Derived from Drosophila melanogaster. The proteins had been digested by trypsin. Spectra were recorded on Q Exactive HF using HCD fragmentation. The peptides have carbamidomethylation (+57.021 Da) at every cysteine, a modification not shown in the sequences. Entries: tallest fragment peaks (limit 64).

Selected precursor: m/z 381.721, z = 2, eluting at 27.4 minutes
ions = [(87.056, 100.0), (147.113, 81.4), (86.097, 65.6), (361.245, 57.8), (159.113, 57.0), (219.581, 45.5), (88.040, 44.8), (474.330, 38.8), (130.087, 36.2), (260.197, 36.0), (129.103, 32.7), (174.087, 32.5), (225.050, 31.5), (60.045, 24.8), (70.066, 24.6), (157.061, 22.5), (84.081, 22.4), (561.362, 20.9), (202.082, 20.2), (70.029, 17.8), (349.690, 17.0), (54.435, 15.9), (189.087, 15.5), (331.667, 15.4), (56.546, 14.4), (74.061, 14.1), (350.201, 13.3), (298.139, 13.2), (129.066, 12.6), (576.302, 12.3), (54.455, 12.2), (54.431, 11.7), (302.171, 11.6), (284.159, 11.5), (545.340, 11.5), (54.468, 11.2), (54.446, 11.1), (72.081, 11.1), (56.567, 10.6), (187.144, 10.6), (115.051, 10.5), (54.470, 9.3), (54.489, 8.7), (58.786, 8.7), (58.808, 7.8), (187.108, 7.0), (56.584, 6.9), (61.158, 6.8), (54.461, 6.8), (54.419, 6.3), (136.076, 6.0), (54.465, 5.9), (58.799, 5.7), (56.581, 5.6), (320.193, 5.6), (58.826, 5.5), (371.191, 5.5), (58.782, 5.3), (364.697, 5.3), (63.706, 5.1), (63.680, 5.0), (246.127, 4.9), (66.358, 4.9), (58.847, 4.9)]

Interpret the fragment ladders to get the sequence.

The neutral mass is 761.427 Da for the 2+ precursor at m/z 381.721.

Reading from the C-terminal end, the y series starts at water plus a proton (19.018):
y1 147.113: +128.095 = K
y2 260.197: +113.084 = L/I
y3 361.245: +101.048 = T
y4 474.330: +113.085 = L/I
y5 561.362: +87.032 = S
From the last y ion to the intact peptide (MH+): 201.07 = a mass that would fit N + S

Result: [201.07]SLTLK, incomplete where a mass is shown. L = Leu or Ile.

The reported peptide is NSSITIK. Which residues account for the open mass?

- NS: calculated 201.075, observed 201.07
The peptide's calculated mass is 761.428 Da.

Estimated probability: 99%
Peak annotations:
60.045 → immonium S
74.061 → immonium T
84.081 → immonium K-NH3
86.097 → immonium L/I
87.056 → a1
129.103 → y1-H2O
130.087 → y1-NH3
147.113 → y1
174.087 → a2
202.082 → b2
260.197 → y2
284.159 → SIT-H2O internal
302.171 → SIT internal
361.245 → y3
474.330 → y4
561.362 → y5